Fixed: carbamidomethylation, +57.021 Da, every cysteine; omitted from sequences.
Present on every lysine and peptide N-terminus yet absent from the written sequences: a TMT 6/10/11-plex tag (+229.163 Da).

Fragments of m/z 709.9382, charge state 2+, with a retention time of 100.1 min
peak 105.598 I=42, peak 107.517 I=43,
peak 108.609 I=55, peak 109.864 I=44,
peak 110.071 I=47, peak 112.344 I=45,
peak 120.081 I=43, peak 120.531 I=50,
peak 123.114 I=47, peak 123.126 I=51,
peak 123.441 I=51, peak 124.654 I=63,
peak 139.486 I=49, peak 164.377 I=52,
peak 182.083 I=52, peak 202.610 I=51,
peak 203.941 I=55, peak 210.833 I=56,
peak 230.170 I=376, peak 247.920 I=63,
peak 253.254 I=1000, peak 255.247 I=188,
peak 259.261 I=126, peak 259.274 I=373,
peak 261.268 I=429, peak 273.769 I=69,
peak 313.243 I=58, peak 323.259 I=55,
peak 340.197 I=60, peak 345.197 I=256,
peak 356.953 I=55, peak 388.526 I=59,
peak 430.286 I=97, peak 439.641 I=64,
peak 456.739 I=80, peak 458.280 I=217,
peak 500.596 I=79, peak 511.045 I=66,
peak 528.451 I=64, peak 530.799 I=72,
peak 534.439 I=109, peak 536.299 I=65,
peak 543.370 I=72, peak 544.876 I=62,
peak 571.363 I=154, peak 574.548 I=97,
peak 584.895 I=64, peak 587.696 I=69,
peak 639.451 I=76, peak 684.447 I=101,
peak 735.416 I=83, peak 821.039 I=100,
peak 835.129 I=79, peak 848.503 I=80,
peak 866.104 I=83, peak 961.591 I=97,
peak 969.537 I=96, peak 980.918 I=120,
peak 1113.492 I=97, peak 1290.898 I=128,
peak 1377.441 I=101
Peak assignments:
735.416	y5
848.503	y6 +I
961.591	y7 +I
345.197	b1 +D
458.280	b2 +I
571.363	b3 +I
684.447	b4 +I
430.286	a2
543.370	a3
230.170	whole tag
ID: DIIIGSQSK
Confidence: 95%
Competing matches: none found
Elemental formula: C57[13C]8H113N13[15N]2O19 | Theoretical neutral mass: 1417.8546 Da | Intensity explained: 23% | Backbone bonds with an ion: 4 of 8 | Protein's organism: Mytilus galloprovincialis | Neutral mass: 1417.862 Da | Residues whose order the peaks leave open: G5-K9

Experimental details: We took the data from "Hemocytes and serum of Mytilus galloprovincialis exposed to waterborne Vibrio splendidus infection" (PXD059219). Species: Mytilus galloprovincialis. Sample details: run type: fraction series; material: hemocytes; tmt mix: 5 control and 5 Vibrio splendidus infected pools; fraction: high pH fraction 6. Protein cleavage by trypsin. Spectra from LTQ Orbitrap Elite.